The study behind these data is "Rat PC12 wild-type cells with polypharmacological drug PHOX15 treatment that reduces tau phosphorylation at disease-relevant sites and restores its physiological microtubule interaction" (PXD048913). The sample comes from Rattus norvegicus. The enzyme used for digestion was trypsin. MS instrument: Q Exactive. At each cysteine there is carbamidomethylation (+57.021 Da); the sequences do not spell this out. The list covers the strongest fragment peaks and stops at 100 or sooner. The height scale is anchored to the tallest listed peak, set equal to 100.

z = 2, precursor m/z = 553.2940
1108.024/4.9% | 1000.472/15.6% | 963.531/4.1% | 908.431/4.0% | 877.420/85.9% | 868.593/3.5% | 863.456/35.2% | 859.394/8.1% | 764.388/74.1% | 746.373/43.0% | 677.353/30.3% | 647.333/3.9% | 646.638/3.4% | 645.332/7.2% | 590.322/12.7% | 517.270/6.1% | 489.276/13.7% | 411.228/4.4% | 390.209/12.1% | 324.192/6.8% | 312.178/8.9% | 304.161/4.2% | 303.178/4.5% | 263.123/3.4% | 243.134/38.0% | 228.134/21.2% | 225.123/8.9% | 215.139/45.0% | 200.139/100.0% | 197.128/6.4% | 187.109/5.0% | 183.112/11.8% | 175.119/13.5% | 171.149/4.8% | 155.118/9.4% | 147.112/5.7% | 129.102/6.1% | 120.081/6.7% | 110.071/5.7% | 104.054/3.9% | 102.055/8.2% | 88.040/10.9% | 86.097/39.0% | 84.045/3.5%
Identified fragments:
175.119,y1 +R
303.178,y3 +GA
390.209,y4 +S
489.276,y5 +V
590.322,y6 +T
677.353,y7 +S
764.388,y8 +S
863.456,y9 +V
243.134,b2 +EL
746.373,y8-H2O
225.123,b2-H2O
324.192,b3-H2O
411.228,b4-H2O
102.055,a1
215.139,a2
187.109,internal VS
84.045,E-H2O immonium
86.097,L/I immonium
Best match: ELVSSTVSGAR, probability 0.99
Calculated monoisotopic mass: 1104.5775 Da; Backbone bonds with an ion: 8 of 10; Precursor neutral mass: 1104.573 Da